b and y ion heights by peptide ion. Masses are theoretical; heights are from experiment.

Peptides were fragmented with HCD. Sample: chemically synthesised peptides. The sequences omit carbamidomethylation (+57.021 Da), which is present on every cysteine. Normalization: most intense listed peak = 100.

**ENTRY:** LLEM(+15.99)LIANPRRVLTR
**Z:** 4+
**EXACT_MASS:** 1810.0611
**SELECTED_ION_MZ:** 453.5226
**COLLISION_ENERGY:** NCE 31
175.1190 5 = y(1)
227.1754 12 = b(2)
322.7137 2 = y(5)²⁺
337.8772 1 = y(8)³⁺
356.2180 1 = b(3)
361.5562 5 = y(9)³⁺
389.2507 1 = y(3)
399.2509 9 = y(10)³⁺
436.9456 20 = y(11)³⁺
449.2907 2 = y(7)²⁺
474.9465 1 = b(12)³⁺
485.9574 26 = y(12)³⁺
488.3191 2 = y(4)
503.2534 1 = b(4)
506.3122 1 = y(8)²⁺
528.9716 100 = y(13)³⁺
541.8307 7 = y(9)²⁺
566.6663 50 = y(14)³⁺
598.3727 9 = y(10)²⁺
654.9148 10 = y(11)²⁺
728.4325 3 = y(12)²⁺

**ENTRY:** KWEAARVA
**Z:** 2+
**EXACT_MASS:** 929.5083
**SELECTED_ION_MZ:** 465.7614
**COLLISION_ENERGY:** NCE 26
315.1815 4 = b(2)
371.7034 2 = b(6)²⁺
401.7140 3 = y(7)²⁺
416.2616 6 = y(4)
444.2242 4 = b(3)
487.2987 21 = y(5)
616.3413 74 = y(6)
742.3995 2 = b(6)
802.4206 100 = y(7)

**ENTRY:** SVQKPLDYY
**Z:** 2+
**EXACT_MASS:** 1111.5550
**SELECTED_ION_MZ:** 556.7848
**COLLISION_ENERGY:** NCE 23
182.0812 98 = y(1)
187.1077 76 = b(2)
315.1663 23 = b(3)
345.1445 50 = y(2)
384.7162 10 = b(7)²⁺
443.2613 5 = b(4)
460.1714 4 = y(3)
463.7346 47 = y(7)²⁺
466.2478 15 = b(8)²⁺
513.2687 7 = y(8)²⁺
540.3140 1 = b(5)
573.2555 1 = y(4)
653.3981 14 = b(6)
670.3083 34 = y(5)
768.4250 89 = b(7)
798.4033 42 = y(6)
926.4618 100 = y(7)
931.4883 85 = b(8)
1025.5303 1 = y(8)

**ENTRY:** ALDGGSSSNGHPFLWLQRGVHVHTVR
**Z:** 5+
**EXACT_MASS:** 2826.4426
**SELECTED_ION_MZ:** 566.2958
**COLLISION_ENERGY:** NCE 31
175.1190 13 = y(1)
185.1284 75 = b(2)
256.6506 14 = y(4)²⁺
300.1554 14 = b(3)
306.1848 10 = y(5)²⁺
375.2350 6 = y(3)
512.2939 16 = y(4)
534.3110 11 = y(13)³⁺
594.8391 7 = y(10)²⁺
611.3624 6 = y(5)
615.6847 49 = y(15)³⁺
651.3811 10 = y(11)²⁺
661.3710 17 = y(16)³⁺
680.3781 26 = y(17)³⁺
718.3925 35 = y(18)³⁺
744.4208 18 = y(12)²⁺
747.4031 49 = y(19)³⁺
748.4213 26 = y(6)
776.4138 89 = y(20)³⁺
800.9628 12 = y(13)²⁺
805.4245 50 = y(21)³⁺
824.4316 38 = y(22)³⁺
843.4388 11 = y(23)³⁺
874.4970 8 = y(14)²⁺
923.0234 100 = y(15)²⁺

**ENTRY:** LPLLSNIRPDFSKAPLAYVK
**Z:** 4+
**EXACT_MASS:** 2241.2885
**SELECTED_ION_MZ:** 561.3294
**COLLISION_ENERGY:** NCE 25
147.1128 13 = y(1)
205.1259 5 = y(3)²⁺
211.1441 28 = b(2)
246.1812 2 = y(2)
324.2282 7 = b(3)
345.7129 28 = y(6)²⁺
381.2314 16 = y(7)²⁺
445.2789 2 = y(8)²⁺
445.9151 2 = y(12)³⁺
480.2816 4 = y(4)
488.7949 2 = y(9)²⁺
518.2997 6 = b(14)³⁺
560.3297 6 = b(10)²⁺
562.3292 14 = y(10)²⁺
593.3657 4 = y(5)
602.6685 20 = y(16)³⁺
612.0244 2 = b(17)³⁺
633.8639 3 = b(11)²⁺
640.3632 42 = y(17)³⁺
666.3788 4 = b(18)³⁺
668.3690 5 = y(12)²⁺
677.3799 7 = b(12)²⁺
678.0579 83 = y(18)³⁺
690.4185 35 = y(6)
699.4016 6 = b(19)³⁺
710.4088 100 = y(19)³⁺
741.4274 17 = b(13)²⁺
761.4556 12 = y(7)
776.9459 13 = b(14)²⁺
903.4991 14 = y(16)²⁺
960.0411 6 = y(17)²⁺

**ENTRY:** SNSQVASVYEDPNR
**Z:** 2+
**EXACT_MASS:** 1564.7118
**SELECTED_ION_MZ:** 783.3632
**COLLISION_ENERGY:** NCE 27
175.1190 2 = y(1)
202.0822 18 = b(2)
289.1143 8 = b(3)
289.1619 1 = y(2)
386.2146 48 = y(3)
417.1729 16 = b(4)
501.2416 15 = y(4)
516.2413 19 = b(5)
587.2784 7 = b(6)
630.2842 16 = y(5)
674.3104 5 = b(7)
682.8257 2 = y(12)²⁺
773.3788 3 = b(8)
793.3475 58 = y(6)
892.4159 21 = y(7)
936.4421 1 = b(9)
979.4479 61 = y(8)
1050.4851 100 = y(9)
1065.4847 1 = b(10)
1149.5535 35 = y(10)
1277.6121 6 = y(11)
1364.6440 5 = y(12)

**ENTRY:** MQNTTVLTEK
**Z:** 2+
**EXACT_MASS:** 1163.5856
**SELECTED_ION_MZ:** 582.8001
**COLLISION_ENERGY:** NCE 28
147.1128 8 = y(1)
260.1064 39 = b(2)
276.1554 4 = y(2)
374.1493 6 = b(3)
377.2031 12 = y(3)
475.1969 3 = b(4)
490.2871 17 = y(4)
517.2798 4 = y(9)²⁺
589.3555 9 = y(5)
690.4033 15 = y(6)
791.4509 20 = y(7)
889.4448 3 = b(8)
905.4938 100 = y(8)
1033.5524 12 = y(9)

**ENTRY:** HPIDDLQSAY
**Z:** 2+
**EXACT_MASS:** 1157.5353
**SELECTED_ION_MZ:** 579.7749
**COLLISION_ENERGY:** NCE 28
182.0812 100 = y(1)
235.1190 8 = b(2)
253.1183 29 = y(2)
340.1503 11 = y(3)
346.1741 13 = b(6)²⁺
410.2034 24 = b(7)²⁺
453.7194 23 = b(8)²⁺
463.2299 3 = b(4)
578.2569 35 = b(5)
691.3409 55 = b(6)
819.3995 50 = b(7)
906.4316 37 = b(8)
977.4687 70 = b(9)

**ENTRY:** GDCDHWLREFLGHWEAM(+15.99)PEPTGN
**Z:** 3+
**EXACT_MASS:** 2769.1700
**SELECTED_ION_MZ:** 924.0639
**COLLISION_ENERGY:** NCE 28
133.0608 15 = y(1)
173.0557 13 = b(2)
190.0822 15 = y(2)
291.1299 14 = y(3)
388.1827 100 = y(4)
448.1133 1 = b(4)
517.2253 1 = y(5)
520.7220 1 = b(8)²⁺
614.2780 16 = y(6)
658.7775 2 = b(10)²⁺
715.3195 2 = b(11)²⁺
743.8303 4 = b(12)²⁺
761.3134 3 = y(7)
771.2515 4 = b(6)
812.3597 17 = b(13)²⁺
905.3994 11 = b(14)²⁺
969.9207 23 = b(15)²⁺
1005.4392 36 = b(16)²⁺
1078.9569 48 = b(17)²⁺
1127.4833 1 = b(18)²⁺
1169.4792 3 = b(9)
1192.0046 30 = b(19)²⁺
1316.5477 3 = b(10)
1429.6317 5 = b(11)
1486.6532 5 = b(12)
1623.7122 5 = b(13)

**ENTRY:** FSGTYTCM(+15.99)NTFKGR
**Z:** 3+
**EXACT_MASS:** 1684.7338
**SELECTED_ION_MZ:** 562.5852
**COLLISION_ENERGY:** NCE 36
175.1190 58 = y(1)
232.1404 100 = y(2)
235.1077 58 = b(2)
292.1292 5 = b(3)
360.2354 65 = y(3)
435.2185 15 = y(7)²⁺
507.3038 64 = y(4)
515.2339 45 = y(8)²⁺
565.7577 72 = y(9)²⁺
608.3515 54 = y(5)
647.2894 42 = y(10)²⁺
722.3944 88 = y(6)
726.3239 9 = y(12)²⁺
769.8400 8 = y(13)²⁺
869.4298 33 = y(7)
1029.4604 48 = y(8)
1130.5082 31 = y(9)
1293.5714 6 = y(10)

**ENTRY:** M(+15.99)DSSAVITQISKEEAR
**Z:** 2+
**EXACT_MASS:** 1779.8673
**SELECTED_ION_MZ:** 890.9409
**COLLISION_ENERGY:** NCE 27
175.1190 8 = y(1)
246.1561 26 = y(2)
263.0696 28 = b(2)
350.1017 16 = b(3)
375.1987 10 = y(3)
437.1337 5 = b(4)
504.2412 13 = y(4)
508.1708 21 = b(5)
531.2829 2 = y(9)²⁺
587.8250 6 = y(10)²⁺
607.2392 33 = b(6)
632.3362 10 = y(5)
637.3591 11 = y(11)²⁺
672.8777 9 = y(12)²⁺
716.3937 13 = y(13)²⁺
719.3682 41 = y(6)
720.3232 15 = b(7)
759.9097 61 = y(14)²⁺
817.4232 4 = y(15)²⁺
821.3710 5 = b(8)
832.4523 29 = y(7)
949.4295 6 = b(9)
960.5109 31 = y(8)
1061.5586 100 = y(9)
1149.5457 1 = b(11)
1174.6426 98 = y(10)
1273.7111 44 = y(11)
1277.6406 1 = b(12)
1344.7482 17 = y(12)
1406.6832 3 = b(13)
1431.7802 14 = y(13)
1518.8123 5 = y(14)
1535.7257 9 = b(14)
1606.7629 1 = b(15)

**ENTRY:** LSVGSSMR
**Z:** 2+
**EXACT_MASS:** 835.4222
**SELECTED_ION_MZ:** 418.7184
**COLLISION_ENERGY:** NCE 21
175.1190 1 = y(1)
201.1234 50 = b(2)
240.6154 1 = y(4)²⁺
269.1261 1 = y(5)²⁺
300.1918 2 = b(3)
306.1594 1 = y(2)
318.6603 26 = y(6)²⁺
357.2133 2 = b(4)
362.1763 4 = y(7)²⁺
393.1915 5 = y(3)
444.2453 1 = b(5)
480.2235 15 = y(4)
537.2449 100 = y(5)
636.3134 92 = y(6)
723.3454 51 = y(7)